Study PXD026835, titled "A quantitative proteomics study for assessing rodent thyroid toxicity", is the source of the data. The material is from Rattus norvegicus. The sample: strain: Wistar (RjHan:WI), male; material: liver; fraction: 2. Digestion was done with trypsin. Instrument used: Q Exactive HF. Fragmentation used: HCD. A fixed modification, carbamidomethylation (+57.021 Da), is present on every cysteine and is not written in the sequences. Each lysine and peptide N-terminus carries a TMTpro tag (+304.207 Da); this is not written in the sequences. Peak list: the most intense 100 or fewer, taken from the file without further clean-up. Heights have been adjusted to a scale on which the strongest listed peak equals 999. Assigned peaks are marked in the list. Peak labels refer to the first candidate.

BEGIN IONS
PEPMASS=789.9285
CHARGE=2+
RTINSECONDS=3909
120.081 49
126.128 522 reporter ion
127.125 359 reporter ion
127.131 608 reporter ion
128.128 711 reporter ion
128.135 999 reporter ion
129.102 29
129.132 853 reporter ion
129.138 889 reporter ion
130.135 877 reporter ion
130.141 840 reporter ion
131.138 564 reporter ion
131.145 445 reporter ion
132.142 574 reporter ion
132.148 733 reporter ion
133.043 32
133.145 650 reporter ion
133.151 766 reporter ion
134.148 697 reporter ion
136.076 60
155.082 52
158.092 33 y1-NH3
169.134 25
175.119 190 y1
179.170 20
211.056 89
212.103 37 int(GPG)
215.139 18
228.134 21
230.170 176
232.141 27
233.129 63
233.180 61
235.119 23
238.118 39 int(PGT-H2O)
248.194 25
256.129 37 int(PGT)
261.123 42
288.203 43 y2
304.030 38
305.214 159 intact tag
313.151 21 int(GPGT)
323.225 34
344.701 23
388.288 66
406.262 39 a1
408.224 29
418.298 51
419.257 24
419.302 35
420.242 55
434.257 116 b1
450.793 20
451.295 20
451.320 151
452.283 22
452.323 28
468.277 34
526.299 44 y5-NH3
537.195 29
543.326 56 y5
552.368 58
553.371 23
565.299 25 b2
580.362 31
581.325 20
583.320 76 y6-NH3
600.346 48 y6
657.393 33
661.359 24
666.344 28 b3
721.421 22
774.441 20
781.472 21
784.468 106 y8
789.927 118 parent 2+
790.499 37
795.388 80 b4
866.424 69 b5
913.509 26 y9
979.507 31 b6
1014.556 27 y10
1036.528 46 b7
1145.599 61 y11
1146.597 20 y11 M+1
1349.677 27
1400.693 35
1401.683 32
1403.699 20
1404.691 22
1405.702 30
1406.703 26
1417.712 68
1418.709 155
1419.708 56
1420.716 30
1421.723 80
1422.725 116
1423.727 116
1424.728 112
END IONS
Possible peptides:
- EMTEALGPGTIR (confidence 99%)
Precursor error: +1.1 ppm
Matched intensity: 83%
Bonds covered: 9 of 11
Protein's organism: Rattus norvegicus
Measured neutral mass: 1577.842 Da
Order taken from the database: P8-T10